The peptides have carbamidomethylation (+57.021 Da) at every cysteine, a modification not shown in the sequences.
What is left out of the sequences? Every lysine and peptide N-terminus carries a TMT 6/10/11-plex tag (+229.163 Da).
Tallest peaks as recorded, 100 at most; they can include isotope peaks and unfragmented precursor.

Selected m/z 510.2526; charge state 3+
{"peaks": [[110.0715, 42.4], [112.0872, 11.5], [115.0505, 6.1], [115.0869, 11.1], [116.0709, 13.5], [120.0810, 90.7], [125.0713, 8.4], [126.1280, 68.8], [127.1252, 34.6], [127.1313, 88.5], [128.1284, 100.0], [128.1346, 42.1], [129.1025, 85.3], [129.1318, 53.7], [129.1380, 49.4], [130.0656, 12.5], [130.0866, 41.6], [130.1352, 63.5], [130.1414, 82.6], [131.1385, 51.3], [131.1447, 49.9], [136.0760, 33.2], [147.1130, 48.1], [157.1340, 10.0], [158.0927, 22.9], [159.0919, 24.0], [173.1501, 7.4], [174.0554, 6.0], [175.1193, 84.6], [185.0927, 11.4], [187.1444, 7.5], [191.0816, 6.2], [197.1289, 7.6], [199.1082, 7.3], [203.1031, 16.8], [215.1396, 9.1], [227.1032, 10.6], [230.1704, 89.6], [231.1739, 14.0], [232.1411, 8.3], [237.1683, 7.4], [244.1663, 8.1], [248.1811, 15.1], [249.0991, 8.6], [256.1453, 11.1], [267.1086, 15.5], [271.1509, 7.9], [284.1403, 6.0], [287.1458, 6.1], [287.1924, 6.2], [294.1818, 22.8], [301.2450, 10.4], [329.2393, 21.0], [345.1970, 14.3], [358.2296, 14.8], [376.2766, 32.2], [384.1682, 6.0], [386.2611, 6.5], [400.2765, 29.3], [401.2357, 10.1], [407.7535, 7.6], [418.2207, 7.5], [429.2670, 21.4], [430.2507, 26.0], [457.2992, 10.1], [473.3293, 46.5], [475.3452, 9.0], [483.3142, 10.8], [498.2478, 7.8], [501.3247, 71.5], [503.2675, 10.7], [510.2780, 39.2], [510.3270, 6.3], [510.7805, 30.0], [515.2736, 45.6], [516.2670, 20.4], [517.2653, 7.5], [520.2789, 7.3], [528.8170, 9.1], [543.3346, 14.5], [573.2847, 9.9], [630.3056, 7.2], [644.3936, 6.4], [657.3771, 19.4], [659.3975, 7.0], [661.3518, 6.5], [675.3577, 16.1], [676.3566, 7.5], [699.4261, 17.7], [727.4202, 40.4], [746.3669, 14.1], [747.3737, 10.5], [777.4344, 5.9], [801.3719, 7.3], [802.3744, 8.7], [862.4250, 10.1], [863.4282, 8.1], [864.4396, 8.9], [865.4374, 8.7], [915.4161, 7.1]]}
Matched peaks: R-NH3 immonium (112.0872); tag reporter (126.1280); tag reporter (127.1252); tag reporter (127.1313); tag reporter (128.1284); tag reporter (128.1346); tag reporter (129.1318); tag reporter (129.1380); tag reporter (130.1352); tag reporter (130.1414); tag reporter (131.1385); tag reporter (131.1447); y1-NH3 (158.0927); W immonium (159.0919); y1 (175.1193); intact tag (230.1704); intact tag isotope (231.1739); y2 (232.1411); b1 (287.1924); b2 (401.2357); y3 (418.2207); b3-H2O (498.2478); y4 (515.2736); b3 (516.2670); b3 isotope (517.2653); b4 (573.2847); b5 (630.3056); b7 (801.3719); b8 (915.4161)
Matches:
  GNN(+0.98)GGGNNVPWGR - confident, 98%
Modifications: deamidation on N3; Formula: C61[13C]4H98N21[15N]O21; Calculated monoisotopic mass: 1527.7381 Da; Error: -1.4 ppm; Share of listed intensity explained: 46%; Cleavages seen: 11 of 12; Neutral mass: 1527.736 Da; Order not shown by the fragments: G6-N7

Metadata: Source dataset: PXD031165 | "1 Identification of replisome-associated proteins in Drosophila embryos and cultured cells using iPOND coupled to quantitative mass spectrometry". Origin (species): Drosophila melanogaster. Sample conditions: extract: iPOND streptavidin pull-down of EdU-labelled nascent chromatin; multiplexed conditions: EdU pulse and thymidine chase replicates. The sample was digested using trypsin. How were the ions fragmented? By HCD.